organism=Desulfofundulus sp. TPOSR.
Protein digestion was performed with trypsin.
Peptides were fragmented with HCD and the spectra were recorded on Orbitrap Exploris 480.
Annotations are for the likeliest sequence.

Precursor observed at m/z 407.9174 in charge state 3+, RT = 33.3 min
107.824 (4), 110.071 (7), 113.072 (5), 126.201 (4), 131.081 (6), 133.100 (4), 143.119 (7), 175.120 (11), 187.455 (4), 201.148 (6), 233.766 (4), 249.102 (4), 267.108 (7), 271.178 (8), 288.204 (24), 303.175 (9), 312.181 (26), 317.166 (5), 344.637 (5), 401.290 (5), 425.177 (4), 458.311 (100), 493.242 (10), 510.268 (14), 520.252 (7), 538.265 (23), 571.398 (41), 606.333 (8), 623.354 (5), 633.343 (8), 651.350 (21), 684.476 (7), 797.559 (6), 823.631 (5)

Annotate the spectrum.
* 175.12 = y1
* 288.20 = y2
* 401.29 = y3
* 201.15 = y3(2+)
* 458.31 = y4
* 571.40 = y5
* 684.48 = y6
* 797.56 = y7
* 425.18 = b4
* 538.27 = b5
* 651.35 = b6
* 271.18 = y2-NH3
* 520.25 = b5-H2O
* 633.34 = b6-H2O
* 131.08 = a2
* 510.27 = a5
* 623.35 = a6
* 249.10 = int. EH-H2O
* 267.11 = int. EH
* 110.07 = imm H

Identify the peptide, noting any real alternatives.
GTEHLLLGLIR
Reliability: 99%
Other possibilities: none

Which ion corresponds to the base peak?
m/z 458.311 is due to y4, that is, the last 4 residues (GLIR), charge 1+.